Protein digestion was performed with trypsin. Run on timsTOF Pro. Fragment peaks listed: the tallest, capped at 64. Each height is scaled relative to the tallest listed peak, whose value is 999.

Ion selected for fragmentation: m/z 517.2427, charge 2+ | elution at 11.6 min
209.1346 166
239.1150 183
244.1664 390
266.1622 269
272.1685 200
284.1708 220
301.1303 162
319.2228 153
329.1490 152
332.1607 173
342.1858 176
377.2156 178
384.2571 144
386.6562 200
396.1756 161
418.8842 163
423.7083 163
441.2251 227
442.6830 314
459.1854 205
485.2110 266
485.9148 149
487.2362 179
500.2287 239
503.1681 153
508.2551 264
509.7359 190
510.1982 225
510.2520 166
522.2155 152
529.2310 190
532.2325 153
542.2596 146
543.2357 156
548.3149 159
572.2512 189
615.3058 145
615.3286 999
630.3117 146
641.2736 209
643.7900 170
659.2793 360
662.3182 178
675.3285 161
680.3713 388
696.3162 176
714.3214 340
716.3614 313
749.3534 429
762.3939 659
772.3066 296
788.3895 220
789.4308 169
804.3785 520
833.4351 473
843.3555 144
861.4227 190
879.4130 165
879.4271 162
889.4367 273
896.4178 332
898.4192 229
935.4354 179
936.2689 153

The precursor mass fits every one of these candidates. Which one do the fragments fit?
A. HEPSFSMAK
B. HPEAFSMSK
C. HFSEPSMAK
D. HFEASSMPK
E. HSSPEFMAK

D fits best.

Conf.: 99%
Annotated peaks:
* 244.1664 = y2
* 386.6562 = b7-H2O^2
* 485.2110 = b4
* 572.2512 = b5
* 641.2736 = b6-H2O
* 659.2793 = b6
* 749.3534 = y7
* 772.3066 = b7-H2O
* 896.4178 = y8